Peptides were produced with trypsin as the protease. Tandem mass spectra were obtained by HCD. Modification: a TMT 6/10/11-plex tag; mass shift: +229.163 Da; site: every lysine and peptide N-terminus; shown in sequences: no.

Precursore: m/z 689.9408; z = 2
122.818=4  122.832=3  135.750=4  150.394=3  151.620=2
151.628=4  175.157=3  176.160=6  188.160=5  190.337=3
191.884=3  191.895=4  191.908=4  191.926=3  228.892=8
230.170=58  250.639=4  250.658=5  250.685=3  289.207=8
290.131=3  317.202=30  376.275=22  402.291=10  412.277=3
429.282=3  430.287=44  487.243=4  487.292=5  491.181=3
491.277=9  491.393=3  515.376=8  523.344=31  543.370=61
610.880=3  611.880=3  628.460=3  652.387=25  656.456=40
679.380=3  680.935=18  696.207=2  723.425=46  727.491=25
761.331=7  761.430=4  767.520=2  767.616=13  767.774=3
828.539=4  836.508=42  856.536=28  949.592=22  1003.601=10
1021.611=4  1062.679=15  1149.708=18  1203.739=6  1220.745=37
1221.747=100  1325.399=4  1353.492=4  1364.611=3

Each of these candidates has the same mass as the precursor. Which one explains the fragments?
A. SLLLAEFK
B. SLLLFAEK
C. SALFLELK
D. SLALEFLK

A
Matched b and y ion counts: 14 for A, 10 for B, 4 for C and 6 for D.

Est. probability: 0.99
Annotated peaks: 376.28 y1, 523.34 y2, 652.39 y3, 723.43 y4, 836.51 y5, 949.59 y6, 1062.68 y7, 317.20 b1, 430.29 b2, 543.37 b3, 656.46 b4, 727.49 b5, 856.54 b6, 1003.60 b7, 412.28 b2-H2O, 289.21 a1, 402.29 a2, 515.38 a3, 628.46 a4, 828.54 a6, 680.94 p-H2O 2+, 230.17 tag ion